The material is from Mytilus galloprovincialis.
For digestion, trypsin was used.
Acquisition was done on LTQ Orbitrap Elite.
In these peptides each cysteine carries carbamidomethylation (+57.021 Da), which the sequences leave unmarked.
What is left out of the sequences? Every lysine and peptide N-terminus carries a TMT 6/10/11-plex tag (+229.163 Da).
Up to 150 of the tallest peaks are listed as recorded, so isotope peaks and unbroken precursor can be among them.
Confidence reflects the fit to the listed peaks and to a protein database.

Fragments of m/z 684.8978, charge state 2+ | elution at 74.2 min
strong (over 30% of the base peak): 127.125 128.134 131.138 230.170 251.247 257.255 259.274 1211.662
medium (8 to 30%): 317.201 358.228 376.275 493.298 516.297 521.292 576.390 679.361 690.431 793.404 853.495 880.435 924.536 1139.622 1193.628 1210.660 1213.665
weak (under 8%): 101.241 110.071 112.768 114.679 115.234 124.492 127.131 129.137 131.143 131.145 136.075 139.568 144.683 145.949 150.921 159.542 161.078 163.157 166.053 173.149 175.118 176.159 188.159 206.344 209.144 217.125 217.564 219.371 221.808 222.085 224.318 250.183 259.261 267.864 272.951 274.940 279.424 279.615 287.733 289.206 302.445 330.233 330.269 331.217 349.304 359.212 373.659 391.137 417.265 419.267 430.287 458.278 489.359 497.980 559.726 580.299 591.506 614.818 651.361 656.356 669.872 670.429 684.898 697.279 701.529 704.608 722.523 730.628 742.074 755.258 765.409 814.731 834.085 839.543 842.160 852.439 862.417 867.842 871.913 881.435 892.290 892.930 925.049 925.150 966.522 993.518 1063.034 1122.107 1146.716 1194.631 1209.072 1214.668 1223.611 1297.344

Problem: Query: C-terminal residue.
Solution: Lysine, written K.

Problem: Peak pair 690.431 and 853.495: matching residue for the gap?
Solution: That is a gap of 163.064, so it matches tyrosine (Y) (residue mass 163.063).

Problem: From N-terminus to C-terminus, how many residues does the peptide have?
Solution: Residue count: 8.

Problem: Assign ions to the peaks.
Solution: y1 +K at 376.275 | y2 +L at 489.359 | y3 +S at 576.390 | y4 +N at 690.431 | y5 +Y at 853.495 | y6 +A at 924.536 | b1 +S at 317.201 | b3 +QA at 516.297 | b4 +Y at 679.361 | b5 +N at 793.404 | b6 +S at 880.435 | b7 +L at 993.518 | b6-H2O at 862.417 | a1 at 289.206 | a2 at 417.265 | a4 at 651.361 | a5 at 765.409 | a6 at 852.439 | prec^2 at 684.898 | immonium Y at 136.075 | cleaved tag at 230.170 | reporter at 127.125 | reporter at 127.131 | reporter at 128.134 | reporter at 129.137 | reporter at 131.138 | reporter at 131.143 | reporter at 131.145 | b6 13C at 881.435

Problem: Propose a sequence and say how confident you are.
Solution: SQAYNSLK, probability 0.99